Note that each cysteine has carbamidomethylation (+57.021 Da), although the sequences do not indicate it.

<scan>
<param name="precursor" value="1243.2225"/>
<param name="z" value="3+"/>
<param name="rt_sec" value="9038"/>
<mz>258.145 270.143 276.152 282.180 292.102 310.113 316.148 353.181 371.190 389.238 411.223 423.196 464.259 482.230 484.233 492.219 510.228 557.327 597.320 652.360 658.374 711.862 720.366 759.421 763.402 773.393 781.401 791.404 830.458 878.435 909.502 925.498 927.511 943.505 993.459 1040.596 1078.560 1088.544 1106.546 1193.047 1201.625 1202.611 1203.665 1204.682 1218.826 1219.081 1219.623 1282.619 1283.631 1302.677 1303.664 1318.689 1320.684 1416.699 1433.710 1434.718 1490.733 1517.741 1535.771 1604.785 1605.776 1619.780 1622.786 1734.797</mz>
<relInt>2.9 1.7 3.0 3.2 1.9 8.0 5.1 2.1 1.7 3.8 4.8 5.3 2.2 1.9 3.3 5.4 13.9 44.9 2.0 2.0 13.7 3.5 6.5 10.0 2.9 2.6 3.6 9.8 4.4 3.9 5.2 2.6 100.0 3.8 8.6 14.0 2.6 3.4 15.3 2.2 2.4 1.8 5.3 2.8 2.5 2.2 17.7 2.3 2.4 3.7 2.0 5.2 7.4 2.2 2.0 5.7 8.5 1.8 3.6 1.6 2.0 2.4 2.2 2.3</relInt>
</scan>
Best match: GHDLSPLASDILTNTSGS[+79.9663]M[+15.9949]DEGDDYLPATTPALEK
Confidence: likely, 70%
Other contenders: GHDLSPLASDILTNTS[+79.9663]GSM[+15.9949]DEGDDYLPATTPALEK [long shot, 25%]
Ions assigned for the leading candidate: 276.15 = y2+ +EK; 389.24 = y3+ +L; 557.33 = y5+ +PA; 658.37 = y6+ +T; 759.42 = y7+ +T; 830.46 = y8+ +A; 927.51 = y9+ +P; 464.26 = y9++; 1040.60 = y10+ +L; 1203.67 = y11+ +Y; 1318.69 = y12+ +D; 1433.71 = y13+ +D; 1490.73 = y14+ +G; 1619.78 = y15+ +E; 1734.80 = y16+ +D; 310.11 = b3+ +GHD; 423.20 = b4+ +L; 510.23 = b5+ +S; 720.37 = b7+ +PL; 791.40 = b8+ +A; 878.44 = b9+ +S; 993.46 = b10+ +D; 1106.55 = b11+ +I; 1219.62 = b12+ +L; 1320.68 = b13+ +T; 1434.72 = b14+ +N; 1535.77 = b15+ +T; 1622.79 = b16+ +S; 258.15 = y2-H2O+; 909.50 = y9-H2O+; 292.10 = b3-H2O+; 492.22 = b5-H2O+; 773.39 = b8-H2O+; 1088.54 = b11-H2O+; 1201.63 = b12-H2O+; 1416.70 = b14-H2O+; 1517.74 = b15-H2O+; 1604.79 = b16-H2O+; 1605.78 = b16-NH3+; 482.23 = a5+; 763.40 = a8+; 270.14 = PAT internal; 282.18 = PLA internal; 316.15 = DLS internal; 371.19 = PATT internal; 411.22 = PALE internal; 597.32 = PLASDI internal

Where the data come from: Species listed for the study: Macaca mulatta and Rattus norvegicus. Conditions of this sample: material: dorsolateral prefrontal cortex; time: 25.3 years of age; age group: aged; extract: heat-stable fraction, TiO2 phosphopeptide enrichment. Digest: trypsin. Spectra were acquired on Q Exactive.